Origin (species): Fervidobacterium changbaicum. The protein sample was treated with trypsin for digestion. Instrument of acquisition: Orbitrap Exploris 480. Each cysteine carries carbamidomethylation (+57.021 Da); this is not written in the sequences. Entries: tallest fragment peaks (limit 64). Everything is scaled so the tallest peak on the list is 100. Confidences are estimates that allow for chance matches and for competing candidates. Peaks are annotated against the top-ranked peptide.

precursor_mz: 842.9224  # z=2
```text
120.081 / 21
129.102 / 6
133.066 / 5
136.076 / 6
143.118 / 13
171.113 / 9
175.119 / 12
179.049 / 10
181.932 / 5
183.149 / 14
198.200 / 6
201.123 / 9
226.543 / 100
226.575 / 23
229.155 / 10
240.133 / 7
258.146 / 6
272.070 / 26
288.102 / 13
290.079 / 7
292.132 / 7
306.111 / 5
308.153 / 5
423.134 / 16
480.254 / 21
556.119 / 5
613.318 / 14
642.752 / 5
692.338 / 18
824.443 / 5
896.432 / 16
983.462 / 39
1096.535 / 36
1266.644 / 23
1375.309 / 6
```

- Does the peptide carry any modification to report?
  Negative.

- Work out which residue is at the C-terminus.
  Arginine (R)

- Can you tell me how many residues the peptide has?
  It contains 16 residues.

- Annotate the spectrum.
  175.119 -> y1 +R | 480.254 -> y4 +GTF | 692.338 -> y6 +PD | 896.432 -> y8 +GF | 983.462 -> y9 +S | 1096.535 -> y10 +I | 1266.644 -> y12 +GI | 306.111 -> b3 +MSS | 288.102 -> b3-H2O | 240.133 -> int SLG-H2O | 258.146 -> int SLG | 120.081 -> imm. F

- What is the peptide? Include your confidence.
  MSSLGIISGFPDGTFR (99%)

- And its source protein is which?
  SLH domain-containing protein (CBS1_02230, A0ABX5QR12), residues 41 to 56.